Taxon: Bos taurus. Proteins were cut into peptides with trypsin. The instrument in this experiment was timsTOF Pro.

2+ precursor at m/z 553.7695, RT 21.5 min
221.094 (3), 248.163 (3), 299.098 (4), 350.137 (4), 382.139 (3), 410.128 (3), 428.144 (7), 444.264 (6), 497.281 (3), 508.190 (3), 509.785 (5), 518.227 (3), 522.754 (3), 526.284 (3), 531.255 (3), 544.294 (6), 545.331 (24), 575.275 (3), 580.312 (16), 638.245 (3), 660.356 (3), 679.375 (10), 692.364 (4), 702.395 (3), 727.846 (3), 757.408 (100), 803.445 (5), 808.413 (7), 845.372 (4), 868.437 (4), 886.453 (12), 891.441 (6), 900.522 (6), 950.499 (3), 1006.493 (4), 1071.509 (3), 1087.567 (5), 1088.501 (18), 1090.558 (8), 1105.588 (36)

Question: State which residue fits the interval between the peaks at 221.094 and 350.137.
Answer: The interval measures 129.043 and matches glutamate (E), residue mass 129.043.

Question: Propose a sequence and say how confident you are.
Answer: GYEPDPSITK
Certainty: 99%

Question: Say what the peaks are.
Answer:
* 221.094 = b2
* 248.163 = y2
* 350.137 = b3
* 545.331 = y5
* 660.356 = y6
* 757.408 = y7
* 868.437 = y8-H2O
* 886.453 = y8

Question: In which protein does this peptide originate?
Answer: Ornithine transcarbamylase, mitochondrial (OTC, Q9N1U7), residues 222 to 231.

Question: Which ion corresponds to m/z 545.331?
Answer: For m/z 545.331, the assignment is y5: the last 5 residues (PSITK), charge 1+.

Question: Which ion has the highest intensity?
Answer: The peak at m/z 757.408 comes from y7, that is, the last 7 residues (PDPSITK), charge 1+.